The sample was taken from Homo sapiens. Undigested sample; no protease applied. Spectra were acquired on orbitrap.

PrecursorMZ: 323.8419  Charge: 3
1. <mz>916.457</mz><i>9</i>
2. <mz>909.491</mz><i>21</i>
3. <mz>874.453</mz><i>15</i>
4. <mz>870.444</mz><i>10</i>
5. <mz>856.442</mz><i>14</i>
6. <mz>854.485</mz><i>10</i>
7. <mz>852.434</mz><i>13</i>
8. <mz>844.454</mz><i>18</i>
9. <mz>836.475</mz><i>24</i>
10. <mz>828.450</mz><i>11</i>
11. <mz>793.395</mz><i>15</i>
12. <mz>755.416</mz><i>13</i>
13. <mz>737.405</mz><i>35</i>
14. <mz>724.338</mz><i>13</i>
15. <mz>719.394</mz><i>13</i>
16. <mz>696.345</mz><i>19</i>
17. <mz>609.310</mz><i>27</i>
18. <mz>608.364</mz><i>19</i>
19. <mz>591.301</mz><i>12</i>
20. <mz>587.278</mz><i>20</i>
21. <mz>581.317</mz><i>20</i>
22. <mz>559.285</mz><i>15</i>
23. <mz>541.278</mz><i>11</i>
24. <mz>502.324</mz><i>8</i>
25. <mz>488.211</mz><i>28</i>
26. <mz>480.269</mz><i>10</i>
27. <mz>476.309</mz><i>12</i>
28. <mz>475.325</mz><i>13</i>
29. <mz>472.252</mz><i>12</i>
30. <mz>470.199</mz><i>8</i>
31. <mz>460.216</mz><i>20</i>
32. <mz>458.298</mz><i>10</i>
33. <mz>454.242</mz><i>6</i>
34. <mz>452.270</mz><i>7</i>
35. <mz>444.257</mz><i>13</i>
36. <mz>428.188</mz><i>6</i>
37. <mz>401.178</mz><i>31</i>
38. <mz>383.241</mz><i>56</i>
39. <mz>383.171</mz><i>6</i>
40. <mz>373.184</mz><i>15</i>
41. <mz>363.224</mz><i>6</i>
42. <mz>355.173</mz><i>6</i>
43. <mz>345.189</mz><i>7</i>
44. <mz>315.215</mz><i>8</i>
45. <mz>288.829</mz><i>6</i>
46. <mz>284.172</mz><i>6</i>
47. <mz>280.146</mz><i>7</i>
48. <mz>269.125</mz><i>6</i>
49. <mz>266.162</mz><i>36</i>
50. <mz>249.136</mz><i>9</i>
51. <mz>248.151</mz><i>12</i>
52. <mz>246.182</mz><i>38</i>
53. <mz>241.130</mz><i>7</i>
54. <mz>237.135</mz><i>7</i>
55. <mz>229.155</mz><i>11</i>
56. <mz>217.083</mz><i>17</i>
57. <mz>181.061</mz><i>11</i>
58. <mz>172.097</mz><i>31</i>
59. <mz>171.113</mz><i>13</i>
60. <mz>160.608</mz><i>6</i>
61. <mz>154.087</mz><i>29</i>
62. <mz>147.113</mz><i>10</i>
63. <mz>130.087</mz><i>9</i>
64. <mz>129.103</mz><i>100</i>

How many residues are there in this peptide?
Length: 8 residues.

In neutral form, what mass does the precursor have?
The m/z less the proton mass (1.00728), all multiplied by 3, is 968.504 Da.

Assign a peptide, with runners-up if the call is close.
DERSVHKV [99%]

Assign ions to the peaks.
- 217.083: a(2)
- 229.155: y(2)-17
- 246.182: y(2)
- 363.224: y(6)^2
- 373.184: a(3)
- 383.171: b(3)-18
- 383.241: y(3)
- 401.178: b(3)
- 460.216: a(4)
- 470.199: b(4)-18
- 472.252: int(ERSV)
- 480.269: int(RSVH)
- 488.211: b(4)
- 559.285: a(5)
- 587.278: b(5)
- 696.345: a(6)
- 724.338: b(6)
- 836.475: y(7)-18
- 852.434: b(7)
- 854.485: y(7)

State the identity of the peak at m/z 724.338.
The identity of the m/z 724.338 peak is b(6): the first 6 residues (DERSVH), charge 1+.